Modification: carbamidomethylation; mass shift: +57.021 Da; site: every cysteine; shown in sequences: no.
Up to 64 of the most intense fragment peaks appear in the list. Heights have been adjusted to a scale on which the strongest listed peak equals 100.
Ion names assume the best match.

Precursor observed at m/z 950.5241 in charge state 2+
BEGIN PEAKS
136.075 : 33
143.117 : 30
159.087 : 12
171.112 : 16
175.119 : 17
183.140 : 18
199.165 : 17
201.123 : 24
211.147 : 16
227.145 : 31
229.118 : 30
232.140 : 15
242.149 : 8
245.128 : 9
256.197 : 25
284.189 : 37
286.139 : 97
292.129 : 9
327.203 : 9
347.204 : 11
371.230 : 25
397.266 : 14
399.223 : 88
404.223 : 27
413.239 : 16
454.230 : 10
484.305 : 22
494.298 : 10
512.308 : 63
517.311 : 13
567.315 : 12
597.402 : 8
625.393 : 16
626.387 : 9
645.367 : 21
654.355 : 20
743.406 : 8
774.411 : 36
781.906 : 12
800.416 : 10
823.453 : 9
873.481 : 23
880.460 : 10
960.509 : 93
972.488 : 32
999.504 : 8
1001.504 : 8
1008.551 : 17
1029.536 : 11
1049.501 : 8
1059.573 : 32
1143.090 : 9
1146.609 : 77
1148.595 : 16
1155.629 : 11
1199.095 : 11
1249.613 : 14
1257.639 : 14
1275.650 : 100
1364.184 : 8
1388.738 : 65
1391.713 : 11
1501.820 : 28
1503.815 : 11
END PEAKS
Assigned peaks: 1275.650 y12 | 286.139 b3 | 960.509 y9 | 399.223 b4 | 1146.609 y11 | 1388.738 y13 | 512.308 b5 | 774.411 y7 | 1059.573 y10 | 229.118 b2 | 143.117 internal LG-CO | 1501.820 y14 | 404.223 y4 | 371.230 a4 | 201.123 a2 | 873.481 y8 | 645.367 y6 | 175.119 y1 | 625.393 b6 | 171.112 internal LG | 1257.639 y12-H2O | 517.311 y5 | 347.204 y3 | 494.298 b5-H2O | 823.453 b8-H2O | 242.149 internal QL
Likeliest peptide: DLGLLIESVSVEQLGTAR
Chance of being right: 99%
PTMs: none; Error: +1.2 ppm; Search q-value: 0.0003; Order not shown by the fragments: D1-L2, T16-A17

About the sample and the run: Derived from Musa AAB Group. Experimental condition: material: fruit pulp; extract: phenol extraction, ammonium acetate precipitation, tryptic digest. Protein digestion was performed with trypsin. The instrument in this experiment was Q Exactive.